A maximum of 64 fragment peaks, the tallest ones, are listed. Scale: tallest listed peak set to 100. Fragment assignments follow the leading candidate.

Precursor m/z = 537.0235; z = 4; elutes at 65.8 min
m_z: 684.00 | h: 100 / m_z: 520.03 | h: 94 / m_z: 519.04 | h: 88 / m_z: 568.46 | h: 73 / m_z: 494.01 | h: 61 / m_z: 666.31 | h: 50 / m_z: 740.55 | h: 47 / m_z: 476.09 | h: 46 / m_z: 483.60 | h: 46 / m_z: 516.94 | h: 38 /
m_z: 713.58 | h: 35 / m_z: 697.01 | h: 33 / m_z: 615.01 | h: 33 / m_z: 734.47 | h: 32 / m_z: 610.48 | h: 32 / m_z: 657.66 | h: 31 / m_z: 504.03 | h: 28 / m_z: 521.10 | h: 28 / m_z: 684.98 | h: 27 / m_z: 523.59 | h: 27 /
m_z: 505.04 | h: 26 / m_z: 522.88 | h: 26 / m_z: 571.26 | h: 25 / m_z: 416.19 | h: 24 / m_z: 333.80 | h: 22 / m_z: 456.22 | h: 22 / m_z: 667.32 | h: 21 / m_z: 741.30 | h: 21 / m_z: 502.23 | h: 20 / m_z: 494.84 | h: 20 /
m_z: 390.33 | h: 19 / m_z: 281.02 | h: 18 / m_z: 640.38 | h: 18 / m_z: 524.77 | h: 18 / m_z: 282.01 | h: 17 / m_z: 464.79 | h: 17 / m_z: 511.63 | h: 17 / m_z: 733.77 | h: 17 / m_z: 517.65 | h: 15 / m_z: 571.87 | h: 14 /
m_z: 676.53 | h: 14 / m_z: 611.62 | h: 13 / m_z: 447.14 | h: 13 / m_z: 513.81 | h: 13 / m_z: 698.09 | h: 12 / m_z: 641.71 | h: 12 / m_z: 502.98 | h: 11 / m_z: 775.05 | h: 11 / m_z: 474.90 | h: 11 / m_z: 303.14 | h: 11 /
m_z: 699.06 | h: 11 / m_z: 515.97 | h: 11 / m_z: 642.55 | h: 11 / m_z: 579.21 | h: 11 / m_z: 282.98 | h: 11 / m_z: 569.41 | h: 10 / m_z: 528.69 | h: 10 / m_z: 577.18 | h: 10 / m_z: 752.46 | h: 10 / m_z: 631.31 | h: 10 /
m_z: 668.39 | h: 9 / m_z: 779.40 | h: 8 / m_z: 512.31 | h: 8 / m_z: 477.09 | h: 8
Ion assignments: 303.14 (y2); 416.19 (y3); 579.21 (y4); 666.31 (y5); 779.40 (y6); 610.48 (b10++); 684.00 (b11++); 740.55 (b12++); 494.01 (b12+++); 512.31 (y8-H2O++); 667.32 (y5 isotope)
Best hit: [Carbamidomethyl]-KYEGGRELNDFISYLQR
Posterior probability: 40%
Other contenders: KYEGGRE[Carbamidomethyl]LNDFISYLQR [5%]; KYE[Carbamidomethyl]GGRELNDFISYLQR [5%]
Positional isomers that this scan does not fully resolve.

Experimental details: enzyme=trypsin. Fragmentation was done with CID. Low-resolution MS/MS; allow 0.5 m/z on fragment masses.